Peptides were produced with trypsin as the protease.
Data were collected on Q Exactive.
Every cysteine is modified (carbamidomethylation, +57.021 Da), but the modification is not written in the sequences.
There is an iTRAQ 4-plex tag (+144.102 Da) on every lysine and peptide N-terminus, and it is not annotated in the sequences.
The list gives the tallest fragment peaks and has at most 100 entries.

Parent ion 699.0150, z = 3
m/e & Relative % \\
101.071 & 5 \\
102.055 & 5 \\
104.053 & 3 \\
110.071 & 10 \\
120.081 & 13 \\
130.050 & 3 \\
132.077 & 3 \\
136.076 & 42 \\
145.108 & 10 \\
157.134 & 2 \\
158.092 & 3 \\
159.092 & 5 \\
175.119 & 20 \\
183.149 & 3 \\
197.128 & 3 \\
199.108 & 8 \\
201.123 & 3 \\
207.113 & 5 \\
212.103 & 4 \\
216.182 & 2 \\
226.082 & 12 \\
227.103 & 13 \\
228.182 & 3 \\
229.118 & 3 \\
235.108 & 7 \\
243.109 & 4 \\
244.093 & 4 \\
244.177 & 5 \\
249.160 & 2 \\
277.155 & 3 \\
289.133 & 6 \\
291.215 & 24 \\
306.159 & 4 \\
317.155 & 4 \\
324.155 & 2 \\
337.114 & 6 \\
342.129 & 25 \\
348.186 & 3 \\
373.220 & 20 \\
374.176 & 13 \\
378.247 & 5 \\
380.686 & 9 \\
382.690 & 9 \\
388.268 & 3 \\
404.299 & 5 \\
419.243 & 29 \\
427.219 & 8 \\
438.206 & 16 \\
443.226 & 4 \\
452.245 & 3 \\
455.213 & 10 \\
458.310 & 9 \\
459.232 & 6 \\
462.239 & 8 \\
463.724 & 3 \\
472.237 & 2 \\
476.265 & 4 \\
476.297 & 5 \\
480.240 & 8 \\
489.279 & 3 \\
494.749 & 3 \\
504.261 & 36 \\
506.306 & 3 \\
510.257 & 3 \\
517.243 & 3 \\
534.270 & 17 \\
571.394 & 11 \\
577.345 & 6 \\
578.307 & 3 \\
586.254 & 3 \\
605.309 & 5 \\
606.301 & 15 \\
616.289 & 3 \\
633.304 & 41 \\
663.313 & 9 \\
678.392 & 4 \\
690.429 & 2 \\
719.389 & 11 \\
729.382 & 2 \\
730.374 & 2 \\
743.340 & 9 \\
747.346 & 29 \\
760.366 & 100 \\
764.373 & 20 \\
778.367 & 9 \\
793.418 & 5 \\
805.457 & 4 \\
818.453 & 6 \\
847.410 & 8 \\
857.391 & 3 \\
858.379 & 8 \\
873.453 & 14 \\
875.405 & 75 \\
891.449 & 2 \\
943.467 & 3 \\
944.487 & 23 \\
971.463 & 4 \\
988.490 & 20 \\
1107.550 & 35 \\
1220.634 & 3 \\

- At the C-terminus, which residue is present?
  It is arginine (R).

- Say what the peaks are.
  y1 +R at 175.119, y2 +M at 306.159, y3 +I at 419.243, y4 +D at 534.270, y5 +E at 663.313, y6 +P at 760.366, y6++ at 380.686, y7 +I at 873.453, y8 +A at 944.487, y9 +Y at 1107.550, y10 +I at 1220.634, b1 +V at 244.177, b2 +E at 373.220, b3 +M at 504.261, b4 +E at 633.304, b5 +N at 747.346, b6 +Q at 875.405, b7 +I at 988.490, y1-NH3 at 158.092, y2-NH3 at 289.133, y4-NH3 at 517.243, y6-NH3 at 743.340, b6-H2O at 857.391, b6-NH3 at 858.379, b7-NH3 at 971.463, a1 at 216.182, a3 at 476.265, a4 at 605.309, a6 at 847.410, PE-CO internal at 199.108, DI-CO internal at 201.123, YA-CO internal at 207.113, EN-H2O internal at 226.082, PE internal at 227.103, DI internal at 229.118, YA internal at 235.108, NQ internal at 243.109, EN internal at 244.093, IY-CO internal at 249.160, IY internal at 277.155, PED internal at 342.129, IPED internal at 455.213, PEDIM internal at 586.254, imm Q at 101.071, imm E at 102.055, imm M at 104.053, imm Y at 136.076, whole tag at 145.108

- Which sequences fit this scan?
  VEMENQIYAIPEDIMR, probability 0.99